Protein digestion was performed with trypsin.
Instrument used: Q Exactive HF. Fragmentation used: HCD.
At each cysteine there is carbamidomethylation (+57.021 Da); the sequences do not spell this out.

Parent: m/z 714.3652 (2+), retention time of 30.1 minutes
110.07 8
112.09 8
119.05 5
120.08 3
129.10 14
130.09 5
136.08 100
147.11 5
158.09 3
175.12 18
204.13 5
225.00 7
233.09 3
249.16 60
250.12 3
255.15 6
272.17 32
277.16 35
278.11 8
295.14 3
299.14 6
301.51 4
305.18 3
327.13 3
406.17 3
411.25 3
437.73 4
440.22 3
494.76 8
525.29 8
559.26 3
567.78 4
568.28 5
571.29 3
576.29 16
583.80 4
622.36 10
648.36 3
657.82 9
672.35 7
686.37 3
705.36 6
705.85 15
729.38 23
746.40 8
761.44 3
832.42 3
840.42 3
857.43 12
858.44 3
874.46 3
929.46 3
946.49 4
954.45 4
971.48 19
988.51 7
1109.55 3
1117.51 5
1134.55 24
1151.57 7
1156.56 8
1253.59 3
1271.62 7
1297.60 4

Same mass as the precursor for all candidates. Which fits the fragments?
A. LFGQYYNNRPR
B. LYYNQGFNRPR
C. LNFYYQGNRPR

B = LYYNQGFNRPR.

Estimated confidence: confident
Assigned peaks:
175.12,y1
272.17,y2
746.40,y6
874.46,y7
437.73,y7++
988.51,y8
494.76,y8++
1151.57,y9
576.29,y9++
657.82,y10++
277.16,b2
440.22,b3
1156.56,b9
1253.59,b10
158.09,y1-NH3
255.15,y2-NH3
411.25,y3-NH3
525.29,y4-NH3
672.35,y5-NH3
729.38,y6-NH3
857.43,y7-NH3
971.48,y8-NH3
1134.55,y9-NH3
567.78,y9-NH3++
1297.60,y10-NH3
249.16,a2
705.36,prec-H2O++
705.85,prec-NH3++
250.12,int YN-CO
278.11,int YN
299.14,int YY-CO
327.13,int YY
406.17,int YNQ
112.09,imm. R-NH3
120.08,imm. F
136.08,imm. Y
568.28,y9-NH3++ isotope